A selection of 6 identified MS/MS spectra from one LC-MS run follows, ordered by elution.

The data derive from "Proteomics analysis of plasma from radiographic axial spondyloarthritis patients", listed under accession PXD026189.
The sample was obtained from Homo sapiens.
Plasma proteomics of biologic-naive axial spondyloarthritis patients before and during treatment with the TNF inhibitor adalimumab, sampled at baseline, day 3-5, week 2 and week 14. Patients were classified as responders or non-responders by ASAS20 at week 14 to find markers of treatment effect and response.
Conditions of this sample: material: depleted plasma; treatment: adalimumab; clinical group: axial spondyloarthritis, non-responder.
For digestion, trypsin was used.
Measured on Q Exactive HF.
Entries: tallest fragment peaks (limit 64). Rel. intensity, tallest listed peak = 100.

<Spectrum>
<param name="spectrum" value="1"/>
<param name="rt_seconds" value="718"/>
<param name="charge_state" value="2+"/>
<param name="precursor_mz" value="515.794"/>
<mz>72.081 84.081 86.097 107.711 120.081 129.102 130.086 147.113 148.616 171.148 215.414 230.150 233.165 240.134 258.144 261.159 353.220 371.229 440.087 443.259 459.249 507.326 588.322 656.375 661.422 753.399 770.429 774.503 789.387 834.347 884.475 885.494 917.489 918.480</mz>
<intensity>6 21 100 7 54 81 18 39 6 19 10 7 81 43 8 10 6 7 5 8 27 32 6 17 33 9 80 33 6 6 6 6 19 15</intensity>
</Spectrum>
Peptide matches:
- IFNGRPAQK, probability 99%
Modified residues: none | Elemental formula: C46H75N15O12 | Monoisotopic mass: 1029.5720 Da | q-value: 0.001 | Protein match: Mannan-binding lectin serine protease 1 (MASP1, P48740)
Fragment annotation:
m/z 147.113: y1
m/z 443.259: y4
m/z 656.375: y6
m/z 770.429: y7
m/z 917.489: y8
m/z 459.249: y8++
m/z 261.159: b2
m/z 588.322: b5
m/z 884.475: b8
m/z 129.102: y1-H2O
m/z 130.086: y1-NH3
m/z 258.144: y2-NH3
m/z 753.399: y7-NH3
m/z 233.165: a2
m/z 84.081: immonium K-NH3
m/z 86.097: immonium L/I
m/z 120.081: immonium F

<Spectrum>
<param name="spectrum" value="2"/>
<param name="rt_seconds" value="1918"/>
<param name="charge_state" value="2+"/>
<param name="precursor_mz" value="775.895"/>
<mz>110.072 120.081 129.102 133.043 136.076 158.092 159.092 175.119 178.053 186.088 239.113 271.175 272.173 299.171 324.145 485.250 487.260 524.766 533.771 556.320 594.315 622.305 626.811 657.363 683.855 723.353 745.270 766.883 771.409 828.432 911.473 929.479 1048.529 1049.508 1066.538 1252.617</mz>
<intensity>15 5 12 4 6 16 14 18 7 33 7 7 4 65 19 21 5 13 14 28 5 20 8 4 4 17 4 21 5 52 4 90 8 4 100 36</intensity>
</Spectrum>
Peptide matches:
- NALWHTGNTPGQVR, probability 99%
Modified residues: none | Elemental formula: C67H103N23O20 | Monoisotopic mass: 1549.7750 Da | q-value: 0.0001
Fragment annotation:
m/z 175.119: y1
m/z 556.320: y5
m/z 657.363: y6
m/z 771.409: y7
m/z 828.432: y8
m/z 929.479: y9
m/z 1066.538: y10
m/z 533.771: y10++
m/z 1252.617: y11
m/z 626.811: y11++
m/z 186.088: b2
m/z 299.171: b3
m/z 485.250: b4
m/z 622.305: b5
m/z 723.353: b6
m/z 911.473: y9-H2O
m/z 1048.529: y10-H2O
m/z 1049.508: y10-NH3
m/z 524.766: y10-H2O++
m/z 158.092: a2
m/z 271.175: a3
m/z 594.315: a5
m/z 766.883: parent-H2O++
m/z 239.113: internal HT
m/z 324.145: internal WH
m/z 110.072: immonium H
m/z 159.092: immonium W

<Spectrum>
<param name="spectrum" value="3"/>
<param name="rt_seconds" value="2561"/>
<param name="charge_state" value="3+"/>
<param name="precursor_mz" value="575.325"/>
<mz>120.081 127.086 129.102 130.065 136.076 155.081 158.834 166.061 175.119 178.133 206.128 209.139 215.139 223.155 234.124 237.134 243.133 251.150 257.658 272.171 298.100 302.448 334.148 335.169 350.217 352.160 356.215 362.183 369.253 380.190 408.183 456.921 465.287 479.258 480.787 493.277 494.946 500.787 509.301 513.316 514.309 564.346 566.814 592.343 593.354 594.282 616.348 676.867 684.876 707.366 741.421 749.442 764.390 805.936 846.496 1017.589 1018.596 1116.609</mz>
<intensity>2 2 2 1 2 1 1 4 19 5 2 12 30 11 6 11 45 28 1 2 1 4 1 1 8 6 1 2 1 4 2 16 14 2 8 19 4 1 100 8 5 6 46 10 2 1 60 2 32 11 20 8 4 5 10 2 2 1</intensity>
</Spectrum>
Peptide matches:
- LELHVDGPPPRPQLR, probability 99%
Modified residues: none | Elemental formula: C77H126N24O21 | Monoisotopic mass: 1722.9529 Da | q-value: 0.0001 | Protein match: Alpha-1B-glycoprotein (A1BG, P04217)
Fragment annotation:
m/z 175.119: y1
m/z 513.316: y4
m/z 480.787: y8++
m/z 1017.589: y9
m/z 509.301: y9++
m/z 566.814: y10++
m/z 616.348: y11++
m/z 684.876: y12++
m/z 456.921: y12+++
m/z 741.421: y13++
m/z 805.936: y14++
m/z 243.133: b2
m/z 356.215: b3
m/z 493.277: b4
m/z 592.343: b5
m/z 707.366: b6
m/z 764.390: b7
m/z 749.442: y6-NH3
m/z 846.496: y7-NH3
m/z 500.787: y9-NH3++
m/z 215.139: a2
m/z 564.346: a5
m/z 127.086: internal GP-CO
m/z 155.081: internal GP
m/z 209.139: internal HV-CO
m/z 223.155: internal LH-CO
m/z 237.134: internal HV
m/z 251.150: internal LH
m/z 350.217: internal LHV
m/z 352.160: internal HVD
m/z 362.183: internal ELH-H2O
m/z 380.190: internal ELH
m/z 479.258: internal ELHV
m/z 1018.596: y9 isotope

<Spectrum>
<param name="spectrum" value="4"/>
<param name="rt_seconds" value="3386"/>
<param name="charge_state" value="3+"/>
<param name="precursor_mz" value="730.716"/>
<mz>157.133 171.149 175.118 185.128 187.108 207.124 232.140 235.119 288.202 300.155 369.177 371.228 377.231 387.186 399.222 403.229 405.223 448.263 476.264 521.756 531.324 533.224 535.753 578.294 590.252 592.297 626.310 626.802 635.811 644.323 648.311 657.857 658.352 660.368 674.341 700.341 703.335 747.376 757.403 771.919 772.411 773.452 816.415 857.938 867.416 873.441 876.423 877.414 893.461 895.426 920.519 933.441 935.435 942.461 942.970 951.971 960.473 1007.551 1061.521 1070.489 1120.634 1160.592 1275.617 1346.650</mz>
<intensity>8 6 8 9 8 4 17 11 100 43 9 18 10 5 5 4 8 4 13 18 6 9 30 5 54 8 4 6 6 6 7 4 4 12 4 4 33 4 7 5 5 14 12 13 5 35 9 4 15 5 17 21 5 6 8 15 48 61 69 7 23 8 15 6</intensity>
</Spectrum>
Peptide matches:
- LGPHAGDVEGHLSFLEKDLR, probability 99%
Modified residues: none | Elemental formula: C97H152N28O30 | Monoisotopic mass: 2189.1229 Da | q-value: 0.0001 | Protein match: Apolipoprotein A-IV (APOA4, P06727)
Fragment annotation:
m/z 175.118: y1
m/z 288.202: y2
m/z 403.229: y3
m/z 531.324: y4
m/z 660.368: y5
m/z 773.452: y6
m/z 920.519: y7
m/z 1007.551: y8
m/z 1120.634: y9
m/z 657.857: y11++
m/z 771.919: y13++
m/z 857.938: y15++
m/z 893.461: y16++
m/z 405.223: b4
m/z 476.264: b5
m/z 648.311: b7
m/z 747.376: b8
m/z 876.423: b9
m/z 933.441: b10
m/z 1070.489: b11
m/z 535.753: b11++
m/z 592.297: b12++
m/z 635.811: b13++
m/z 951.971: b18++
m/z 626.802: b13-H2O++
m/z 700.341: b14-H2O++
m/z 942.970: b18-H2O++
m/z 377.231: a4
m/z 448.263: a5
m/z 207.124: internal PH-CO
m/z 235.119: internal PH
m/z 371.228: internal LEK
Probably co-isolated: IADVTSGLIGGEDGR (2+), giving b2 185.128, y2 232.140, b3 300.155, b4 399.222, y6 590.252, b7 644.323, y7 703.335, b8 757.403, y8 816.415, y9 873.441, y10 960.473, y11 1061.521, y12 1160.592, y13 1275.617, y14 1346.650

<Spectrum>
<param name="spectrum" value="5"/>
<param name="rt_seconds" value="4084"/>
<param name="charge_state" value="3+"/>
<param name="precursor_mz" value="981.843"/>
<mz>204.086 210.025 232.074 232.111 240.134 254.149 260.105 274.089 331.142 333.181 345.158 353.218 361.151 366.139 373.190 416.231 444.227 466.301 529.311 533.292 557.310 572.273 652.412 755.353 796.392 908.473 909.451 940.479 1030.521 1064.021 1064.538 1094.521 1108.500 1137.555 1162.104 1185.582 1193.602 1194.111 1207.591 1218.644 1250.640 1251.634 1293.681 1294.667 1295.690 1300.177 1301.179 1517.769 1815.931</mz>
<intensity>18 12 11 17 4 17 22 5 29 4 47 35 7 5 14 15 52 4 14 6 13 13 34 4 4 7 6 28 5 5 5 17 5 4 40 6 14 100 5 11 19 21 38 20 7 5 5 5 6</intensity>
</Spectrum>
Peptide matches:
- IAC[+57.0215]VLPVLM[+15.9949]DGIQSHPQKPFYTVGEK, probability 90%
Modified residues: carbamidomethylation on C3 and oxidation on M9 | Elemental formula: C133H211N33O38S2 | Monoisotopic mass: 2942.5034 Da | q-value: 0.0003 | Protein match: Complement component C7 (C7, P10643)
Fragment annotation:
m/z 333.181: y3
m/z 533.292: y5
m/z 940.479: y8
m/z 1293.681: y11
m/z 1517.769: y13
m/z 1815.931: y16
m/z 908.473: y16++
m/z 1194.111: y21++
m/z 1250.640: y22++
m/z 1300.177: y23++
m/z 345.158: b3
m/z 444.227: b4
m/z 557.310: b5
m/z 1185.582: b11
m/z 1162.104: y21-CH4SO++
m/z 1218.644: y22-CH4SO++
m/z 416.231: a4
m/z 529.311: a5
m/z 232.074: internal AC[+57.0215]
m/z 232.111: internal C[+57.0215]V-CO
m/z 260.105: internal C[+57.0215]V
m/z 331.142: internal AC[+57.0215]V
m/z 373.190: internal C[+57.0215]VL
m/z 572.273: internal PVLM[+15.9949]D

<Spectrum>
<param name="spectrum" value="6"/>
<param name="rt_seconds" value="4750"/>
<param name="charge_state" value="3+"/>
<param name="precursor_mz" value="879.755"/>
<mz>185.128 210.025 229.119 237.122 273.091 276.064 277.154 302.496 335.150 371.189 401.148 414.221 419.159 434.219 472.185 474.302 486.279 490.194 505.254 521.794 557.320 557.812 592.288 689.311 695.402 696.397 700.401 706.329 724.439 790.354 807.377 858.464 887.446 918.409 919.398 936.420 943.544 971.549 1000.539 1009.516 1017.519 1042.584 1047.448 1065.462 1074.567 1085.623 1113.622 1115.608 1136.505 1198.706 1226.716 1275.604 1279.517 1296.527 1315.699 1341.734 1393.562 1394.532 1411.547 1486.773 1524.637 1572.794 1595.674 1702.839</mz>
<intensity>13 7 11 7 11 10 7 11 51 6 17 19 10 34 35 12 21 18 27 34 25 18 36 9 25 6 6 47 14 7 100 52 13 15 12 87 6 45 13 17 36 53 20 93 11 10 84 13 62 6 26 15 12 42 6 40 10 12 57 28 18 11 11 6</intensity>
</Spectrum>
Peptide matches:
- AWRPALYLAALDC[+57.0215]AEETNSAVC[+57.0215]R, probability 99%
Modified residues: carbamidomethylation on C13 and carbamidomethylation on C22 | Elemental formula: C113H177N33O36S2 | Monoisotopic mass: 2636.2475 Da | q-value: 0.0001 | Protein match: Sulfhydryl oxidase 1 (QSOX1, O00391)
Fragment annotation:
m/z 335.150: y2
m/z 434.219: y3
m/z 505.254: y4
m/z 592.288: y5
m/z 706.329: y6
m/z 807.377: y7
m/z 936.420: y8
m/z 1065.462: y9
m/z 1136.505: y10
m/z 1296.527: y11
m/z 1411.547: y12
m/z 1524.637: y13
m/z 1595.674: y14
m/z 414.221: b3
m/z 695.402: b6
m/z 858.464: b7
m/z 971.549: b8
m/z 486.279: b8++
m/z 1042.584: b9
m/z 521.794: b9++
m/z 1113.622: b10
m/z 557.320: b10++
m/z 1226.716: b11
m/z 1341.734: b12
m/z 1572.794: b14
m/z 689.311: y6-NH3
m/z 790.354: y7-NH3
m/z 918.409: y8-H2O
m/z 919.398: y8-NH3
m/z 1047.448: y9-H2O
m/z 1279.517: y11-NH3
m/z 1393.562: y12-H2O
m/z 1394.532: y12-NH3
m/z 1085.623: a10
m/z 1198.706: a11
m/z 185.128: internal AL
m/z 229.119: internal LD
m/z 276.064: internal DC[+57.0215]
m/z 277.154: internal LY